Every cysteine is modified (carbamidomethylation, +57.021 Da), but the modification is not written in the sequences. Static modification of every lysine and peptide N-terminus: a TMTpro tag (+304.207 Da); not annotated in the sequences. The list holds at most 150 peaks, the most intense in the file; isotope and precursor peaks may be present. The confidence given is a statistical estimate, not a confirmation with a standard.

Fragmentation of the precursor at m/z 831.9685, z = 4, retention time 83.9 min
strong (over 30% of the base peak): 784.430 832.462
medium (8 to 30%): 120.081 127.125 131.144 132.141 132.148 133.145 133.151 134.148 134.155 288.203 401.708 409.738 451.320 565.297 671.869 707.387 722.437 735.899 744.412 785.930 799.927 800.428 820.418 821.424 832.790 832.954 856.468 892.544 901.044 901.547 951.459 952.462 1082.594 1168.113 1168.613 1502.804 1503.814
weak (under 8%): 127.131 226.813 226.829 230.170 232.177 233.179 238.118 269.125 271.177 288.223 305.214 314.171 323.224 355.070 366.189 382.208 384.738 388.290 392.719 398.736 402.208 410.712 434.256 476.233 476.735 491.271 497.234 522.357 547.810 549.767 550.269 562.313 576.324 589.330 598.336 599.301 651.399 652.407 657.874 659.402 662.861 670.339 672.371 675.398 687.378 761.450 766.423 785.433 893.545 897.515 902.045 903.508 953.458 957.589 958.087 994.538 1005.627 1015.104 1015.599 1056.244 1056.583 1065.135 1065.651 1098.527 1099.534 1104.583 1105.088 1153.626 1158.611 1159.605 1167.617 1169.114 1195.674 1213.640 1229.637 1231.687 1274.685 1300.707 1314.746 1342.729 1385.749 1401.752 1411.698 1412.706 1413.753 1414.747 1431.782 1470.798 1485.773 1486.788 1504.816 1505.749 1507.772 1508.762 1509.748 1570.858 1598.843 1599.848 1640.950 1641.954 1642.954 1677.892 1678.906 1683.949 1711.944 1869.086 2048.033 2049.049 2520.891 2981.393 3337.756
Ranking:
  EMPSAMFVVDLPKEHIAVAEAK (0.99)
Error: +0.2 ppm
Share of listed intensity explained: 34%
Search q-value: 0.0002
Precursor neutral mass: 3323.845 Da
Stretches of unproven order: P3-A5, P12-H15, A17-V18
What each peak is: 451.320 y1, 522.357 y2, 651.399 y3, 722.437 y4, 892.544 y6, 1005.627 y7, 901.044 y11^2, 957.589 y12^2, 1015.104 y13^2, 434.256 b1, 565.297 b2, 820.418 b5, 951.459 b6, 1098.527 b7, 1411.698 b10, 314.171 internal VVD, 659.402 internal PKE, 120.081 F immonium, 305.214 tag ion, 127.125 reporter, 127.131 reporter, 131.144 reporter, 132.141 reporter, 132.148 reporter, 133.145 reporter, 133.151 reporter, 134.148 reporter, 134.155 reporter, 652.407 y3 iso1, 821.424 b5 iso1, 893.545 y6 iso1, 901.547 y11^2 iso1, 902.045 y11^2 iso2, 952.462 b6 iso1, 953.458 b6 iso2, 958.087 y12^2 iso1, 1015.599 y13^2 iso1, 1099.534 b7 iso1, 1412.706 b10 iso1
Looks chimeric with: IREDYLTFAGQLPGNLDIR/3 at m/z 832.46, with 288.203 y2, 687.378 y6, 784.430 y7, 897.515 y8, 1082.594 y10, 1153.626 y11, 1300.707 y12, 1342.729 b8, 1401.752 y13, 1470.798 b10, 1598.843 b11, 1677.892 y15, 1711.944 b12

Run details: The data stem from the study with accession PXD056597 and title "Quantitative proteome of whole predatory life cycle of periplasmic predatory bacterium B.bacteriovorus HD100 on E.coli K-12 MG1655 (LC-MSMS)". This one is from Bdellovibrio bacteriovorus HD100. Experimental condition: strain: HD100 and K-12 MG1655; material: cell pellet; genotype: wild type; medium: Ca/HEPES buffer. Proteins were cut into peptides with trypsin. Instrument: Orbitrap Fusion Lumos.